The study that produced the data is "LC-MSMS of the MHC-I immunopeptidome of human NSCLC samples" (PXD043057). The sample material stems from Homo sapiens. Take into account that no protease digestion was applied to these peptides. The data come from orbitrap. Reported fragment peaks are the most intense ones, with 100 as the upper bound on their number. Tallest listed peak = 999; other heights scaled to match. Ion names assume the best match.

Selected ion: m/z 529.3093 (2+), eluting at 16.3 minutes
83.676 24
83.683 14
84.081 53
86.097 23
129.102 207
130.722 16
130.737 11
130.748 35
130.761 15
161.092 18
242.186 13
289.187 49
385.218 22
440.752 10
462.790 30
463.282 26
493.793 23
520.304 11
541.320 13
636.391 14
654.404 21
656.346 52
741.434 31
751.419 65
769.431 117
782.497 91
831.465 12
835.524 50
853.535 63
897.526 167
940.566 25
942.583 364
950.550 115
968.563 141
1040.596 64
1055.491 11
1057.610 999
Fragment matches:
1057.61: parent
942.58: y8
897.53: b7
968.56: b8
769.43: b6
950.55: b8-H2O
751.42: b6-H2O
84.08: immonium K-NH3
656.35: b5
289.19: y3
741.43: a6
463.28: y8-NH3(2+)
940.57: a8
86.10: immonium L/I
385.22: b6(2+)
161.09: y2
541.32: int. QRQK
520.30: parent-H2O(2+)
440.75: b7-NH3(2+)
Proposed peptides:
1. DQRQKIKAA, 99%
Molecular formula: C44H80N16O14
Precursor error: +0.1 ppm
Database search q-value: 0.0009
Source protein: Annexin A7 (ANXA7, P20073)
Taxon: Homo sapiens
Observed mass: 1056.604 Da
Residues whose order the peaks leave open: Q2-K5